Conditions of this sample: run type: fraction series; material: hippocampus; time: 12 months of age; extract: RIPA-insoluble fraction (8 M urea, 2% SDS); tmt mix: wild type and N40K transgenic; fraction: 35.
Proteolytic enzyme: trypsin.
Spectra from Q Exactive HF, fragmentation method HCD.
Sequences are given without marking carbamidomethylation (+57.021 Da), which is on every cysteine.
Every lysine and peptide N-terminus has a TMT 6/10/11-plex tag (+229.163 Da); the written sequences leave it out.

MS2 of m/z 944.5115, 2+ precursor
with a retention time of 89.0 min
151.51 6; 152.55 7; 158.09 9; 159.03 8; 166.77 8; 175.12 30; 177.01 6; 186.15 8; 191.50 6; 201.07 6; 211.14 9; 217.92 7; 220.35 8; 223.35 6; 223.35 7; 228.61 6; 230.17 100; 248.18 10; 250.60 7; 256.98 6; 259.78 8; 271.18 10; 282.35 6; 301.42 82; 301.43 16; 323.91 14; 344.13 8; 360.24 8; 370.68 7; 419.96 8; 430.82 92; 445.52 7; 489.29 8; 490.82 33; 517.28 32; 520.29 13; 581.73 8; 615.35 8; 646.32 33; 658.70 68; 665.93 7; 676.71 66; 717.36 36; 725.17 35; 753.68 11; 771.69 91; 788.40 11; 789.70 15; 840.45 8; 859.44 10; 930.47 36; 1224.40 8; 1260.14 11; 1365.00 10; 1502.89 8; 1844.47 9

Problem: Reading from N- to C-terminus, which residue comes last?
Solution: Arginine, symbol R.

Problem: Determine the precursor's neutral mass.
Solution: Neutral mass = 2 × (m/z − 1.00728) = 1887.008 Da.

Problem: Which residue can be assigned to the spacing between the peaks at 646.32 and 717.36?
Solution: It works out to 71.04, which fits alanine (A) (residue mass 71.04).

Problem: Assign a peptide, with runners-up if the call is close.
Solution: SAEEAAAAPLVETMLR (prob. 99%)

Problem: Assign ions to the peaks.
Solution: y1-NH3 at 158.09, y1 at 175.12, tag ion at 230.17, y2-NH3 at 271.18, a2 at 360.24, a3 at 489.29, b3 at 517.28, y4 at 520.29, b4 at 646.32, b5 at 717.36, b6 at 788.40, b7 at 859.44, b8 at 930.47

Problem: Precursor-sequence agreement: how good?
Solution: The m/z calculates to 944.5060, so the error is +5.8 ppm.

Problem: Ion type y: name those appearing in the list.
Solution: y1 and y4.